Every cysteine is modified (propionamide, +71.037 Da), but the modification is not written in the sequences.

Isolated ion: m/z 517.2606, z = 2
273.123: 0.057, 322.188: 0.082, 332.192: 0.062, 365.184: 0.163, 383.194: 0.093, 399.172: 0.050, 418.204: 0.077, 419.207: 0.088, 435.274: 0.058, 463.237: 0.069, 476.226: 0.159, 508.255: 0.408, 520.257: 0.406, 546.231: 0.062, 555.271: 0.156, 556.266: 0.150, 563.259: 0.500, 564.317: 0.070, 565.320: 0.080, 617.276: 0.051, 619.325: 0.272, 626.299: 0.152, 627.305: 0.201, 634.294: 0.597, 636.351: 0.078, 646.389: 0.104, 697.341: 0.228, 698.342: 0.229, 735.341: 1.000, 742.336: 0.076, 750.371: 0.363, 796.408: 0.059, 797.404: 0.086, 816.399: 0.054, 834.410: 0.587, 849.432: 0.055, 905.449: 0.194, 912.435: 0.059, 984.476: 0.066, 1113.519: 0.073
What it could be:
- QAVTASWDR	very strong, 99%
Calculated monoisotopic mass: 1032.4989 Da
Bonds covered: 6 of 8
Organism: Homo sapiens
Neutral mass: 1032.507 Da
Order not fixed by the main ion series: W7-R9
Identified fragments: y3 = 476.226, y4 = 563.259, y5 = 634.294, y6 = 735.341, y7 = 834.410, y8 = 905.449, y2-NH3 = 273.123, y4-NH3 = 546.231, y7-H2O = 816.399, b4-NH3 = 383.194, precursor-H2O^2 = 508.255
Likely co-fragmented peptide: HALLEADVAAHQDR/3 at m/z 515.93, with b3 = 322.188, y3 = 418.204, b4 = 435.274, b5 = 564.317, y5 = 626.299, y6 = 697.341, y7 = 796.408

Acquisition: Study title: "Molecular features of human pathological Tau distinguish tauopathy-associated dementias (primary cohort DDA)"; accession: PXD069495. The specimen is from Homo sapiens. Recorded for this sample: material: cerebral cortex; clinical group: chronic traumatic encephalopathy; extract: sarkosyl-insoluble fraction. Proteins were cut into peptides with trypsin. Spectra were acquired on timsTOF Pro.